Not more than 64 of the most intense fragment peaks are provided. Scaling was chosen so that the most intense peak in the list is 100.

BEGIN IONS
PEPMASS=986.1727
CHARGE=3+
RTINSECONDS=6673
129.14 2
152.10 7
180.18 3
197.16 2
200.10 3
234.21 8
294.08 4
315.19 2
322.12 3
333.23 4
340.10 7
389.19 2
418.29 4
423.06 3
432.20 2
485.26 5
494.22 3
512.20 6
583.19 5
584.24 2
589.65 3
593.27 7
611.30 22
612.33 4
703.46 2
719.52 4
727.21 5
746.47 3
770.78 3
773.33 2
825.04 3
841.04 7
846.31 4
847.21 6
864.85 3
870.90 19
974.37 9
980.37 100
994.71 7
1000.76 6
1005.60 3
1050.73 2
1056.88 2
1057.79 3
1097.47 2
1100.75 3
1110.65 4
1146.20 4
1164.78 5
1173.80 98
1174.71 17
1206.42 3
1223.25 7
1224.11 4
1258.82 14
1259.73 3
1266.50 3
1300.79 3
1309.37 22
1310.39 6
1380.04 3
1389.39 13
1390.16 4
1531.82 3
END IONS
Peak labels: y2 +SK 234.21; y4 +AI 418.29; y7 +ATE 719.52; y18^2+ 994.71; y21^2+ +PTC[+57.0215] 1173.80; y22^2+ +V 1223.25; y23^2+ +A 1258.82; y24^2+ +T 1309.37; y25^2+ +C[+57.0215] 1389.39; b1 +[+42.0106]-H 180.18; b2 +C[+57.0215] 340.10; b4 +TA 512.20; b5 +V 611.30; b8^2+ +PTC[+57.0215] 485.26; b11 +PAE 1266.50; b14^2+ +LLR 825.04; b23^3+ 870.90; y1-18 129.14; b2-18 322.12; b4-18 494.22; b5-18 593.27; a1 152.10; parent-18^3+ 980.37; b5 isotope 612.33
Peptide candidates:
1. [+42.0106]-HC[+57.0215]TAVPTC[+57.0215]PAELLRPIHEIATEAISK (probable)
Chemical formula: C128H210N36O40S2
Matched intensity: 70%
Cleavages seen: 12 of 25
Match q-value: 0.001
Source protein: Vitellogenin 5 precursor (vtg5, A0A8M1N6R0)
Species: Danio rerio
Precursor neutral mass: 2955.496 Da

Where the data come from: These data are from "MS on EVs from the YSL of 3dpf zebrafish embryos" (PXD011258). Sample: Danio rerio. Sample details: material: extracellular vesicles. The digestion used trypsin. Instrument: LTQ Orbitrap (fragmentation by HCD). MS2 resolution: low (0.5 m/z tolerance).